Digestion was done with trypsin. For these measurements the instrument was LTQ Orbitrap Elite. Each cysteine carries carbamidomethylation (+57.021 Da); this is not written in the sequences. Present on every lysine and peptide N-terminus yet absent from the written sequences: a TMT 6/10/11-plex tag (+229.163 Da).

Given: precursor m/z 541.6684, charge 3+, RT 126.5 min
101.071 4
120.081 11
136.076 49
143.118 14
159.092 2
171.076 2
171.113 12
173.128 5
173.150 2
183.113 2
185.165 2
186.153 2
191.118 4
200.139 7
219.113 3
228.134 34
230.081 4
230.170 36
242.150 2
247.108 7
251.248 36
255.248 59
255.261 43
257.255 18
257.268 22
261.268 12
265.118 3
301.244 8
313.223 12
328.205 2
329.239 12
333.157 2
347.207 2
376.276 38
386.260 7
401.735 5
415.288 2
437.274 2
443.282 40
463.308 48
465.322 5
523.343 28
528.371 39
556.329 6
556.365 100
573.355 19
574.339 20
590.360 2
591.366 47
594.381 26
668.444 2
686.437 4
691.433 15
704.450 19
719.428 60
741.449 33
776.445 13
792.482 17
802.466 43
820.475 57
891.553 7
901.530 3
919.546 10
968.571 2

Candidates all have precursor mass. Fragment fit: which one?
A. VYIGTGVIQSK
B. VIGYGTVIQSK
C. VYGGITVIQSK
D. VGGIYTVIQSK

D

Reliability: 0.99
Assigned peaks:
- Imm-Q, 101.071
- Imm-Y, 136.076
- int(GI-28), 143.118
- int(GI), 171.113
- int(GGI), 228.134
- tag ion, 230.170
- int(IQ), 242.150
- int(YT-18), 247.108
- int(YT), 265.118
- a1, 301.244
- b1, 329.239
- y1, 376.276
- b2, 386.260
- a3, 415.288
- b3, 443.282
- y2, 463.308
- a4, 528.371
- b4, 556.365
- y3-18, 573.355
- y3-17, 574.339
- y3, 591.366
- y4-18, 686.437
- a5, 691.433
- y4, 704.450
- b5, 719.428
- a6, 792.482
- b6-18, 802.466
- b6, 820.475
- a7, 891.553
- b7-18, 901.530
- b7, 919.546